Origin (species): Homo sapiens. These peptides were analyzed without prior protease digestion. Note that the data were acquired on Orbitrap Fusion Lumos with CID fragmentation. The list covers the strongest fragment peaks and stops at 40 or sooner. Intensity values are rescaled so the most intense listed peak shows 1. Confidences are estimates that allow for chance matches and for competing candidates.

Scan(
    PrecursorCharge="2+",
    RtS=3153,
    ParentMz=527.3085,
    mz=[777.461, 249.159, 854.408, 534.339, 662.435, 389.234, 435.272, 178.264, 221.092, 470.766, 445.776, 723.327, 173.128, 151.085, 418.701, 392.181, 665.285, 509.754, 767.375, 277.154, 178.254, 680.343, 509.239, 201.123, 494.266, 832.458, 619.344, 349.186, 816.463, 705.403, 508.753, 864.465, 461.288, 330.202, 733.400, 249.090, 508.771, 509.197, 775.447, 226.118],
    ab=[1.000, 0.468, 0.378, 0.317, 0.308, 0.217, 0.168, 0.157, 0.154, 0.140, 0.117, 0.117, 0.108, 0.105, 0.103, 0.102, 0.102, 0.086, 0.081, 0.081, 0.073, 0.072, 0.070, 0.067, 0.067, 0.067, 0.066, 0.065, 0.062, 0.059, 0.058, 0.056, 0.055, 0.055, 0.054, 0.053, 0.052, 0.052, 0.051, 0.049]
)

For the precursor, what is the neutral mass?
From (m/z − 1.00728) × 2 we get 1052.602 Da.

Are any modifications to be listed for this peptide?
None to report.

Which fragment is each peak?
777.461 y6, 249.159 a2, 534.339 y4, 662.435 y5, 389.234 y6^2+, 435.272 y3, 445.776 y7^2+, 392.181 b3, 277.154 b2, 619.344 b5, 775.447 b6

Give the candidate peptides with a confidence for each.
YIDKVRFL, probability 99%